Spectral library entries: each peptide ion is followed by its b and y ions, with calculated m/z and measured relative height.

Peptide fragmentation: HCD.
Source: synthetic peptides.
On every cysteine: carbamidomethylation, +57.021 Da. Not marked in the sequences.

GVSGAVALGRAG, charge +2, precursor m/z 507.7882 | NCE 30
mz 544.320 intens 100 "y6+"
mz 643.389 intens 58 "y7+"
mz 360.199 intens 35 "y4+"
mz 473.283 intens 35 "y5+"
mz 771.447 intens 24 "y9+"
mz 372.188 intens 23 "b5+"
mz 157.097 intens 19 "b2+"
mz 858.479 intens 19 "y10+"
mz 714.426 intens 16 "y8+"
mz 244.129 intens 8 "b3+"
mz 303.178 intens 5 "y3+"
mz 471.256 intens 5 "b6+"
mz 147.076 intens 4 "y2+"
mz 542.293 intens 4 "b7+"
mz 301.151 intens 3 "b4+"
mz 322.198 intens 3 "y7++"
mz 434.754 intens 2 "b10++"

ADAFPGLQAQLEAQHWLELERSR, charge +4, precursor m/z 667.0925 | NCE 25
mz 754.398 intens 100 "y19+++"
mz 258.108 intens 16 "b3+"
mz 803.421 intens 6 "y20+++"
mz 405.177 intens 5 "b4+"
mz 187.071 intens 4 "b2+"
mz 722.047 intens 3 "y18+++"
mz 933.484 intens 3 "y15++"
mz 777.395 intens 2 "y12++"
mz 833.937 intens 2 "y13++"
mz 897.966 intens 2 "y14++"
mz 997.514 intens 2 "y16++"
mz 665.345 intens 1 "y16+++"
mz 712.873 intens 1 "y11++"
mz 1131.093 intens 1 "y19++"

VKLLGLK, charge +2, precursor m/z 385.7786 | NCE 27
mz 543.386 intens 100 "y5+"
mz 671.481 intens 41 "y6+"
mz 336.244 intens 26 "y6++"
mz 430.302 intens 19 "y4+"
mz 317.218 intens 16 "y3+"
mz 147.113 intens 11 "y1+"
mz 228.171 intens 10 "b2+"
mz 341.255 intens 4 "b3+"
mz 260.197 intens 3 "y2+"
mz 511.360 intens 2 "b5+"
mz 624.444 intens 2 "b6+"

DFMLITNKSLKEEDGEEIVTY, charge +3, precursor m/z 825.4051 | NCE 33
mz 283.129 intens 100 "y2+"
mz 394.143 intens 82 "b3+"
mz 182.081 intens 69 "y1+"
mz 263.103 intens 67 "b2+"
mz 507.227 intens 49 "b4+"
mz 990.467 intens 16 "b17++"
mz 620.311 intens 12 "b5+"
mz 721.359 intens 7 "b6+"
mz 832.914 intens 6 "b14++"
mz 1050.529 intens 5 "b9+"
mz 382.197 intens 4 "y3+"
mz 925.946 intens 4 "b16++"
mz 1047.009 intens 4 "b18++"
mz 1163.613 intens 4 "b10+"
mz 775.400 intens 3 "b13++"

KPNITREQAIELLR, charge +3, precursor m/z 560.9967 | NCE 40
mz 776.944 intens 100 "y13++"
mz 728.418 intens 37 "y12++"
mz 175.119 intens 26 "y1+"
mz 671.396 intens 15 "y11++"
mz 614.854 intens 10 "y10++"
mz 401.287 intens 9 "y3+"
mz 530.330 intens 9 "y4+"
mz 643.414 intens 6 "y5+"
mz 714.451 intens 6 "y6+"
mz 971.552 intens 6 "y8+"
mz 842.509 intens 4 "y7+"
mz 226.155 intens 3 "b2+"
mz 288.203 intens 2 "y2+"
mz 564.330 intens 2 "y9++"
mz 640.852 intens 2 "b11++"
mz 519.788 intens 1 "b9++"

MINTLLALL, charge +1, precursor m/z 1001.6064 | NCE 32
mz 460.222 intens 100 "b4+"
mz 245.132 intens 91 "b2+"
mz 359.175 intens 39 "b3+"
mz 245.186 intens 37 "y2+"
mz 573.307 intens 37 "b5+"
mz 686.391 intens 17 "b6+"
mz 757.428 intens 16 "b7+"

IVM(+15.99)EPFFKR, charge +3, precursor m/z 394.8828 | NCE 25
mz 535.279 intens 100 "y8++"
mz 485.744 intens 89 "y7++"
mz 694.404 intens 85 "y5+"
mz 823.446 intens 30 "y6+"
mz 347.705 intens 29 "y5++"
mz 213.160 intens 15 "b2+"
mz 450.282 intens 10 "y3+"
mz 175.119 intens 9 "y1+"
mz 597.351 intens 5 "y4+"
mz 303.214 intens 4 "y2+"
mz 360.195 intens 4 "b3+"
mz 412.227 intens 3 "y6++"
mz 489.238 intens 2 "b4+"

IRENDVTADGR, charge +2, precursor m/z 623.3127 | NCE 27
mz 232.140 intens 100 "y2+"
mz 1014.485 intens 90 "b9+"
mz 628.305 intens 35 "b5+"
mz 618.321 intens 30 "y6+"
mz 976.433 intens 9 "y9+"
mz 175.119 intens 4 "y1+"
mz 727.373 intens 3 "b6+"
mz 847.390 intens 3 "y8+"
mz 899.458 intens 3 "b8+"
mz 1071.506 intens 3 "b10+"
mz 519.252 intens 2 "y5+"
mz 828.421 intens 2 "b7+"
mz 270.192 intens 1 "b2+"
mz 347.167 intens 1 "y3+"
mz 399.235 intens 1 "b3+"

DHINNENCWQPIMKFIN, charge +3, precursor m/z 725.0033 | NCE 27
mz 862.486 intens 100 "y7+"
mz 997.379 intens 42 "b8+"
mz 431.746 intens 37 "y7++"
mz 133.061 intens 30 "y1+"
mz 499.193 intens 25 "b8++"
mz 837.349 intens 19 "b7+"
mz 964.433 intens 15 "b15++"
mz 652.349 intens 13 "y5+"
mz 723.306 intens 10 "b6+"
mz 419.178 intens 9 "b7++"
mz 521.308 intens 9 "y4+"
mz 592.233 intens 9 "b9++"
mz 1183.458 intens 9 "b9+"
mz 1311.517 intens 9 "b10+"
mz 253.093 intens 8 "b2+"
mz 1020.975 intens 8 "b16++"
mz 656.262 intens 7 "b10++"
mz 246.145 intens 6 "y2+"
mz 480.220 intens 6 "b4+"
mz 366.177 intens 5 "b3+"
mz 594.263 intens 5 "b5+"
mz 990.544 intens 5 "y8+"
mz 765.433 intens 4 "y6+"
mz 261.158 intens 3 "y4++"
mz 761.331 intens 3 "b12++"
mz 826.851 intens 3 "b13++"
mz 362.156 intens 2 "b6++"
mz 704.789 intens 2 "b11++"

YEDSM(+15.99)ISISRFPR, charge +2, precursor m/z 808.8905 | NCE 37
mz 175.119 intens 100 "y1+"
mz 293.113 intens 93 "b2+"
mz 408.140 intens 85 "b3+"
mz 272.172 intens 74 "y2+"
mz 419.240 intens 63 "y3+"
mz 862.489 intens 56 "y7+"
mz 488.290 intens 52 "y8++"
mz 431.748 intens 26 "y7++"
mz 495.172 intens 19 "b4+"
mz 605.324 intens 19 "y10++"
mz 975.573 intens 15 "y8+"
mz 662.373 intens 11 "y5+"